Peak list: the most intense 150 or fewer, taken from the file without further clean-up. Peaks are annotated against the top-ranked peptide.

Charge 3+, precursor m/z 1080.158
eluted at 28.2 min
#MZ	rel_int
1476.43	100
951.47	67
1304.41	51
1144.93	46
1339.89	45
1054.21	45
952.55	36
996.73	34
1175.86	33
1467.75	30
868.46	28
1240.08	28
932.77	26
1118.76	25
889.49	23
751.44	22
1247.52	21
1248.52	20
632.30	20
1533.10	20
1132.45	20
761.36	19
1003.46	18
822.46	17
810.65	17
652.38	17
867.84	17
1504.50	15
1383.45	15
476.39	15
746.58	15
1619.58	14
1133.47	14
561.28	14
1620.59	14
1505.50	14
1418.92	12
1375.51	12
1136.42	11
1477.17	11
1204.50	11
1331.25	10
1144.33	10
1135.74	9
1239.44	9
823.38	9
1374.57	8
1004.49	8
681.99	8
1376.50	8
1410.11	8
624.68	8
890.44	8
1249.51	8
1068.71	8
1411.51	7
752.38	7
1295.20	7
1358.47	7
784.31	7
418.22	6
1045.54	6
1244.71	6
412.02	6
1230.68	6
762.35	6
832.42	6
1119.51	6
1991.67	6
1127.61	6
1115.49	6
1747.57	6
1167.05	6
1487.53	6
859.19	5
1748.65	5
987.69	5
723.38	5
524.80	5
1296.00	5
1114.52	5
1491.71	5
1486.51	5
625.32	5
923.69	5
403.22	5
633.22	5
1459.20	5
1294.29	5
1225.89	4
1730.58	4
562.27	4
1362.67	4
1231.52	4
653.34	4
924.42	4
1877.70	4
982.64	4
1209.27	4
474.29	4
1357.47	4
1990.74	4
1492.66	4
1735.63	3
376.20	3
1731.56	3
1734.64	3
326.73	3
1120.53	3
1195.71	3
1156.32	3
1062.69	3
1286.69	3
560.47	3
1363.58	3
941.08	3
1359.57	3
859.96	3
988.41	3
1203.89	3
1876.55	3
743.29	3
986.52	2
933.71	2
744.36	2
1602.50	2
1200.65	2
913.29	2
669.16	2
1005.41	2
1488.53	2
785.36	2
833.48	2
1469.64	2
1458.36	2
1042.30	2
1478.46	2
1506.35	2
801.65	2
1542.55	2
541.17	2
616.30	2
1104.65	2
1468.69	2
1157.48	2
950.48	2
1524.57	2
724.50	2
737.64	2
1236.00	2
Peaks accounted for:
* 376.20 = b5++
* 403.22 = y3
* 418.22 = b2
* 474.29 = y4
* 476.39 = b7++
* 524.80 = b8++
* 561.28 = y5
* 562.27 = y5 13C
* 632.30 = y6
* 633.22 = y6 13C
* 652.38 = b4
* 653.34 = b4 13C
* 681.99 = b11++
* 743.29 = y7-H2O
* 746.58 = b12++
* 751.44 = b5
* 752.38 = b5 13C
* 761.36 = y7
* 762.35 = y7 13C
* 810.65 = y15++ or b13++
* 822.46 = b6
* 823.38 = b6 13C
* 832.42 = y8
* 833.48 = y8 13C
* 867.84 = b14++
* 889.49 = y9
* 890.44 = y9 13C
* 932.77 = b15++
* 951.47 = b7
* 952.55 = b7 13C
* 996.73 = b16++
* 1003.46 = y10
* 1004.49 = y10 13C
* 1054.21 = b17++
* 1114.52 = y11-H2O
* 1115.49 = y11-NH3
* 1118.76 = b18++
* 1132.45 = y11
* 1133.47 = y11 13C
* 1144.93 = y21++
* 1175.86 = b19++
* 1204.50 = b20++
* 1239.44 = b21++
* 1247.52 = y12
* 1304.41 = b22++
* 1339.89 = b23++
* 1374.57 = b24-NH3++ or b24-H2O++
* 1375.51 = y13
* 1376.50 = y13 13C
* 1383.45 = b24++
* 1410.11 = b25-NH3++ or b25-H2O++
* 1418.92 = b25++
* 1476.43 = b26++
* 1491.71 = b12
* 1492.66 = b12 13C
* 1504.50 = y14
* 1505.50 = y14 13C
* 1533.10 = b27++
* 1619.58 = y15
* 1620.59 = y15 13C
* 1990.74 = y18
ID: [TMT6plex]-STPHVAEPAENEQDEQDENGAEASADLR (confident)
Modified residues: a TMT 6/10/11-plex tag on the N-terminus | Chemical formula: C128[13C]4H205N38[15N]O56 | Monoisotopic mass: 3237.4497 Da | Source protein: Moesin (MSN, P26038) | Residues: 468-495 | Taxon: Homo sapiens | Neutral mass: 3237.452 Da | Cleavage: one end was not made by the enzyme

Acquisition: The sample comes from Homo sapiens. The sample: run type: fraction series; strain: Jurkat; material: cells; health: T-cell acute lymphoblastic leukemia cell line; time: 4 hours; tmt channels: vehicle (DMSO) x3, ALV1 1 µM, ALV2 1 µM; fraction: 1. The proteins underwent trypsin digestion. Acquired on Orbitrap Fusion Lumos with CID. Low-resolution MS/MS; allow 0.5 m/z on fragment masses.